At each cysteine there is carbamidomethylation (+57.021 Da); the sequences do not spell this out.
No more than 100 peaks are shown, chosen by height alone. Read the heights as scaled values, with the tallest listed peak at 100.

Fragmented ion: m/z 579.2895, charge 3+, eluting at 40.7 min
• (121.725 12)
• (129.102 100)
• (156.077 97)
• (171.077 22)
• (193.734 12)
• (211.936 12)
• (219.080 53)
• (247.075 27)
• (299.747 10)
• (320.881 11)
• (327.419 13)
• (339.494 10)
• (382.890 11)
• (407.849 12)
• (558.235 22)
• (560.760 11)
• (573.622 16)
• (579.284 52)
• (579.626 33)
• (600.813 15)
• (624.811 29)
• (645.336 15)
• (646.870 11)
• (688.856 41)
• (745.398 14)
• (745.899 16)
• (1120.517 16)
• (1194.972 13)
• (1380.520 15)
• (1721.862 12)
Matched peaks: y_1+ 156.077, y_4+ 558.235, y_9+ 1120.517, y_9++ 560.760, y_10++ 624.811, y_11++ 688.856, y_12++ 745.398, b_2+ 247.075, b_11-H2O++ 645.336, a_2+ 219.080, y_12++ iso1 745.899
ID: DMLKKTMTTKECLH
Probability: 90%
Next best: none found
PTMs: only the fixed ones
Mass error: -0.0 ppm
Intensity explained: 47%
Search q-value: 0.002
Organism: Trichoplusia ni
Observed mass: 1734.847 Da

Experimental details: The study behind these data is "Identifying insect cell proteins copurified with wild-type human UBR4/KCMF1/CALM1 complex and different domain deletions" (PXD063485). The sample derives from Trichoplusia ni. The peptides come from proteins digested with Asp-N. Mass spectrometer: Orbitrap Exploris 480. Fragmentation method: HCD.